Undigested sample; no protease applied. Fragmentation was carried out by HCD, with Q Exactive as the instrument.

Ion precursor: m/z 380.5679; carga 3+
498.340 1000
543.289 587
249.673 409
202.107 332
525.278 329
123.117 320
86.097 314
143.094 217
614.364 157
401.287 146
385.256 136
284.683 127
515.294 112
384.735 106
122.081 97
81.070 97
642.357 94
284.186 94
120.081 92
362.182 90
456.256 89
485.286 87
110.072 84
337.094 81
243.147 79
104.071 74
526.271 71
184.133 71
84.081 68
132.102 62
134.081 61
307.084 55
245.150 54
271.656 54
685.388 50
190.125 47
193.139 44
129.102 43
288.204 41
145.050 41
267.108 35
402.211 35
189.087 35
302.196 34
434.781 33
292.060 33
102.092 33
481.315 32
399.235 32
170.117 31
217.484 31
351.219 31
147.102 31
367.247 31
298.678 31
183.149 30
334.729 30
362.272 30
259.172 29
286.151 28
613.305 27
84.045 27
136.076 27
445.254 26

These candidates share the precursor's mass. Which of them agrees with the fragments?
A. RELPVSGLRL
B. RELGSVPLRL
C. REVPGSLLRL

B = RELGSVPLRL. The b and y ions that match come to 5 for A, 10 for B and 4 for C.

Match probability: 0.99
Explained peaks:
84.045,immonium E-H2O
86.097,immonium L/I
132.102,y1
249.673,y4^2
286.151,b2
288.204,y2
367.247,int. PLR
399.235,b3
401.287,y3
456.256,b4
481.315,y4-NH3
498.340,y4
515.294,a5
525.278,b5-H2O
543.289,b5
614.364,a6
642.357,b6